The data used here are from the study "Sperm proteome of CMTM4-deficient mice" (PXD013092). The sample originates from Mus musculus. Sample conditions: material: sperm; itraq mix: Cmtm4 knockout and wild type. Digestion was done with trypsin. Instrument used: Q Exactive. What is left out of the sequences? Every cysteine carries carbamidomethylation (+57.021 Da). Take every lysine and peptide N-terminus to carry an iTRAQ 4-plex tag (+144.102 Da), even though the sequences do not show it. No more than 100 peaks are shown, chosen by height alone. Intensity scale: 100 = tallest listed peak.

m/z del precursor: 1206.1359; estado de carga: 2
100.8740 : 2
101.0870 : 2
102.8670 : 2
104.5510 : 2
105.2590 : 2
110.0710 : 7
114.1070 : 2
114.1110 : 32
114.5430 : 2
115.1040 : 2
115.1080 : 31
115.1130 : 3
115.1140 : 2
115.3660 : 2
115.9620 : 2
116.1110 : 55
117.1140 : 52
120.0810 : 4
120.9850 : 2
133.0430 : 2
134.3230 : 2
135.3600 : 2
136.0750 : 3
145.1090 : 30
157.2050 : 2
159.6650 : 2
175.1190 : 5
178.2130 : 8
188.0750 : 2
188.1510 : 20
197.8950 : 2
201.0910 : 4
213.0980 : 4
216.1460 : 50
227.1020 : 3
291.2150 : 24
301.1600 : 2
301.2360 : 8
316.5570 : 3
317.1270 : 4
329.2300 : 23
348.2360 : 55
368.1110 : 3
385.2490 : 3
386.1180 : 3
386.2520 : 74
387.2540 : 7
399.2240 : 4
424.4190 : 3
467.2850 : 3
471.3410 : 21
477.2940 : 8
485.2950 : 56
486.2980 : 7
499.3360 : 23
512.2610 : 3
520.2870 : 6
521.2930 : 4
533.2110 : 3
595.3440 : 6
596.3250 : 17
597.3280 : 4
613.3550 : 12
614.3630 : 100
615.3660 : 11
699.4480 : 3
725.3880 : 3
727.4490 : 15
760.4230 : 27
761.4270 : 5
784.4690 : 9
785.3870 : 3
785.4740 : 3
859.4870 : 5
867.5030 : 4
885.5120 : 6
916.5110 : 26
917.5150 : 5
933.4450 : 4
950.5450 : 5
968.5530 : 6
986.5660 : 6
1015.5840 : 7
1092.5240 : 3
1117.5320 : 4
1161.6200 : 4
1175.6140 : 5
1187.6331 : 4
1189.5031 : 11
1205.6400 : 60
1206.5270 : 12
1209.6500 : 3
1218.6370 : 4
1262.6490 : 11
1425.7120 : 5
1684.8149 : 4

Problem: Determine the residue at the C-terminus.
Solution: The residue is lysine (K).

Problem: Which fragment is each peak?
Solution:
b5 614.36
b3 386.25
y3 485.30
tag reporter 116.11
y2 348.24
tag reporter 117.11
b1 216.15
tag reporter 114.11
tag reporter 115.11
tag ion 145.11
y5 760.42
y7 916.51
y1 291.22
b4 499.34
b2 329.23
a4 471.34
a1 188.15
y4-NH3 596.33
b6 727.45
y4 613.36
b5 13C 615.37
y10 1262.65
b7 784.47
a2 301.24
b3 13C 387.25
y8 1015.58
y3 13C 486.30
imm. H 110.07
b9 986.57
b8 885.51
b9-H2O 968.55
y4-H2O 595.34
y5 13C 761.43
y7 13C 917.52
y6 859.49
y9 1175.61
y11 1425.71
int IGID 399.22
b8-H2O 867.50
y4-NH3 13C 597.33
y14 1684.81
imm. F 120.08
b11-H2O 1218.64
int CVG 317.13
y3-H2O 467.29
b7 13C 785.47
imm. Y 136.08
int VFQH 512.26
a6 699.45
tag reporter 115.11
tag reporter 115.10
tag reporter 115.11
tag reporter 114.11
imm. C(cam) 133.04

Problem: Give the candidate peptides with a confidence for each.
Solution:
  AIGIDLGTTYSCVGVFQHGK (prob. 99%)

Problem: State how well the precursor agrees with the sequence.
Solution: Taking 1206.1352 as the calculated m/z, the error equals +0.6 ppm.

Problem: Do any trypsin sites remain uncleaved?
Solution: None were missed.

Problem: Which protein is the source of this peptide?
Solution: Heat shock 70 kDa protein 1-like (Hspa1l, P16627), residues 8 to 27; the same sequence is also encoded elsewhere (other genes: 7).